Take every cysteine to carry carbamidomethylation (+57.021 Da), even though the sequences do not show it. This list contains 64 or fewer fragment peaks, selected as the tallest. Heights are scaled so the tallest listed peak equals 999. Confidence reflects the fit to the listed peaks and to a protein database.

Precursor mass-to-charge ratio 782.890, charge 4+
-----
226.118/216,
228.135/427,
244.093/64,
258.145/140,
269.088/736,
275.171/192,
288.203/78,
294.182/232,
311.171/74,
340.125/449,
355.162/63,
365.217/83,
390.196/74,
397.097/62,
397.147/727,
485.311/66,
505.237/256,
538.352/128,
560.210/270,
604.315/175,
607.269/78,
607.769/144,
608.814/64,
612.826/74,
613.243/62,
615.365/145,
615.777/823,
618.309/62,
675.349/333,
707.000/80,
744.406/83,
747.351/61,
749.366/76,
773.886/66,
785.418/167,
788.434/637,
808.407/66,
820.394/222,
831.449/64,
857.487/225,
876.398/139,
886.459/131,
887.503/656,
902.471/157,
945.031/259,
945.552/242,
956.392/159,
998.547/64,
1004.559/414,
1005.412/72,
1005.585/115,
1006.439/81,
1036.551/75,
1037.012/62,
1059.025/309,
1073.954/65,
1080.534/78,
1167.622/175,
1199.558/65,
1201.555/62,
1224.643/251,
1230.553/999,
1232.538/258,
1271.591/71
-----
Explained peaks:
294.182 → y2 +FK
365.217 → y3 +A
615.365 → y5 +HL
744.406 → y6 +E
857.487 → y7 +L
1004.559 → y8 +F
1167.622 → y9 +Y
1224.643 → y10 +G
612.826 → y10^2+
604.315 → y10-NH3^2+
Ranking:
1. VWIDVGSRFETEKNN[Deamidated]GAGYFLEHLAFK, probability 0.65
2. VWIDVGSRFETEKN[Deamidated]NGAGYFLEHLAFK, probability 0.20
3. VWIDVGSRFETEKNNGAGYFLEHLAFK isolated at M+1, probability 0.05
Organism: Homo sapiens | Observed mass: 3127.531 Da

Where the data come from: Organism of origin: Homo sapiens. Sample details: material: erythroid cells differentiated from umbilical cord blood; fraction: SCX fraction 1; method: label-free, Q Exactive. Ion dissociation was performed by HCD.